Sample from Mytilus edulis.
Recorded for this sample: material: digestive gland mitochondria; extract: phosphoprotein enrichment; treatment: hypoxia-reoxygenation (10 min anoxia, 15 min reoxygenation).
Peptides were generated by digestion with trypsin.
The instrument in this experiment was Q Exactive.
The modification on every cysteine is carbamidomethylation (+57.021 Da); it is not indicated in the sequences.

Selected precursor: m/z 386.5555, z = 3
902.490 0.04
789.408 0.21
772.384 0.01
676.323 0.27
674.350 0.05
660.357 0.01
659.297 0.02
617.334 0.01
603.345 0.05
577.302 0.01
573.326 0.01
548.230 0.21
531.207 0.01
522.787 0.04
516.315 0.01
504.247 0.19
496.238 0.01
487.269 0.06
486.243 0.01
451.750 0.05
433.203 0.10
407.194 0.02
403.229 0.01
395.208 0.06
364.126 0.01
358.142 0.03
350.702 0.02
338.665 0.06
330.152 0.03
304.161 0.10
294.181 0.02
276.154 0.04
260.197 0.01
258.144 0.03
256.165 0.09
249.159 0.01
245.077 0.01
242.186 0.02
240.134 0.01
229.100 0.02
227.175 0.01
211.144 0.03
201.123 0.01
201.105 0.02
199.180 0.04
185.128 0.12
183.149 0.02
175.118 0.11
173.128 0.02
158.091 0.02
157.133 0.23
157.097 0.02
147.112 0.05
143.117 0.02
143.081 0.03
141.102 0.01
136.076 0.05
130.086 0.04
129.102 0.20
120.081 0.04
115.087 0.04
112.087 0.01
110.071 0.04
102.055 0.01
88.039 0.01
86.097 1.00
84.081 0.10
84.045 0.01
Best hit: AAILEERIDK
Confidence in the match: 98%
Elemental formula: C50H88N14O17
Theoretical neutral mass: 1156.6452 Da
Precursor mass error: -0.4 ppm
Backbone bonds with an ion: 4 of 9
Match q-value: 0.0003
Measured neutral mass: 1156.645 Da
Order taken from the database: E5-D9
Ions assigned: 147.11 y1; 789.41 y6; 395.21 y6++; 902.49 y7; 451.75 y7++; 143.08 b2; 256.17 b3; 129.10 y1-H2O; 130.09 y1-NH3; 772.38 y6-NH3; 115.09 a2; 84.05 immonium E-H2O; 84.08 immonium K-NH3; 86.10 immonium L/I; 88.04 immonium D; 102.06 immonium E; 112.09 immonium R-NH3